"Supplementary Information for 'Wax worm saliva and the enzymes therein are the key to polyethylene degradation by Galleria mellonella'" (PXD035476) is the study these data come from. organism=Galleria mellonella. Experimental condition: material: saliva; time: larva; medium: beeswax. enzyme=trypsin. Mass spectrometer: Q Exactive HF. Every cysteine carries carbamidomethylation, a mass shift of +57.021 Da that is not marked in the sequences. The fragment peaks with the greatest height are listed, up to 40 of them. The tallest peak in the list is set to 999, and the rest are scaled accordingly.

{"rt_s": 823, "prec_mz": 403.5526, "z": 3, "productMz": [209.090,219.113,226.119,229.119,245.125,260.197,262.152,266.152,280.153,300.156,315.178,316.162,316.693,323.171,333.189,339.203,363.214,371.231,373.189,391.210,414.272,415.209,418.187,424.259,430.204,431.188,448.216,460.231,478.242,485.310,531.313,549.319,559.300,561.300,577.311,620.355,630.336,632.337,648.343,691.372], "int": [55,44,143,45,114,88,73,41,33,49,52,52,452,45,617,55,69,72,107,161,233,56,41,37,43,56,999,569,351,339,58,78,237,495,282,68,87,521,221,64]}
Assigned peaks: internal ID (229.119) | y2-NH3 (245.125) | y2 (262.152) | b6-H2O^2 (280.153) | internal AID (300.156) | y3-H2O (315.178) | y3-NH3 (316.162) | y3 (333.189) | a4 (363.214) | internal SVAI (371.231) | b4 (391.210) | y4-H2O (430.204) | y4-NH3 (431.188) | y4 (448.216) | b5-H2O (460.231) | b5 (478.242) | a6 (549.319) | b6-H2O (559.300) | y5 (561.300) | b6 (577.311) | a7 (620.355) | b7-H2O (630.336) | y6 (632.337) | b7 (648.343)
Putative peptide: HGPVSVAIDASR, 99%
PTMs: none
Molecular formula: C51H85N17O17
Calculated monoisotopic mass: 1207.6309 Da
Explained intensity: 74%
Bond coverage: 7 of 11
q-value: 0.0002
Taxon: Galleria mellonella